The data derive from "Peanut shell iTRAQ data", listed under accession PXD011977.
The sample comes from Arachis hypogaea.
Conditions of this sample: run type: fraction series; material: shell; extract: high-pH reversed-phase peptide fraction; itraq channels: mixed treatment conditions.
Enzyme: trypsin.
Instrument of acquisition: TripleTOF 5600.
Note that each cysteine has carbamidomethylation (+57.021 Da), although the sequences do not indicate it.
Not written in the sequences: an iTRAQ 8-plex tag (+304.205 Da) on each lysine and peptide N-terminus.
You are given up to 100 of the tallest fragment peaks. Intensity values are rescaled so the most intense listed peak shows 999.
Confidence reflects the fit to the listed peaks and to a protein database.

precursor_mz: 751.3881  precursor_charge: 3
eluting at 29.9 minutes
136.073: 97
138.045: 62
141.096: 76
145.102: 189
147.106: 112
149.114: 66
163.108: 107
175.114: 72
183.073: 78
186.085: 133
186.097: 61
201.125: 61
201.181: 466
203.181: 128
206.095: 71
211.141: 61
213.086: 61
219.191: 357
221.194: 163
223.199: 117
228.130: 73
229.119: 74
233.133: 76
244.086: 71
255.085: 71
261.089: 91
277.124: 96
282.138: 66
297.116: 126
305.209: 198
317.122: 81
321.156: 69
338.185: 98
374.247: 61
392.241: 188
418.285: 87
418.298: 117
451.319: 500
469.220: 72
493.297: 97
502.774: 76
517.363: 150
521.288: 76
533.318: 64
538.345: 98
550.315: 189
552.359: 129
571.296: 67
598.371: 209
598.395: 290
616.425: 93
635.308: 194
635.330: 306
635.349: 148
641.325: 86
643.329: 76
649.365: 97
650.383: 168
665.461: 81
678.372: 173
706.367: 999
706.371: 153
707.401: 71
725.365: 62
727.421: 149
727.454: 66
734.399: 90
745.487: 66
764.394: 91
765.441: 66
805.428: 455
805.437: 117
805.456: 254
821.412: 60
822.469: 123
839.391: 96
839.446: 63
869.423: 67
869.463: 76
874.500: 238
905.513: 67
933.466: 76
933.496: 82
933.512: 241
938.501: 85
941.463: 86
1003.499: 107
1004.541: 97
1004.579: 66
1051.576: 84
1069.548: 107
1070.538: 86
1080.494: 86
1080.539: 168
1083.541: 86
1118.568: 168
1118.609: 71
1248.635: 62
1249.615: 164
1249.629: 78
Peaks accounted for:
392.241: b1
451.319: y1
493.297: a2
521.288: b2
598.395: y2
635.330: b3
678.372: a4
706.367: b4
727.421: y3
805.437: b5
874.500: y4
933.496: b6
1004.541: b7
1118.568: b8
1248.635: y7
1249.615: b9
1249.629: y7 13C
Peptide: SENAVQANMEFEFK (prob. 99%)
Elemental formula: C85[13C]14H154N24[15N]2O31S; Precursor mass error: +0.9 ppm; Explained intensity: 29%; Backbone bonds with an ion: 13 of 13; Protein: aconitate hydratase (Ahy_B08g093753, A0A444Y6W4); Precursor neutral mass: 2251.142 Da; Order taken from the database: none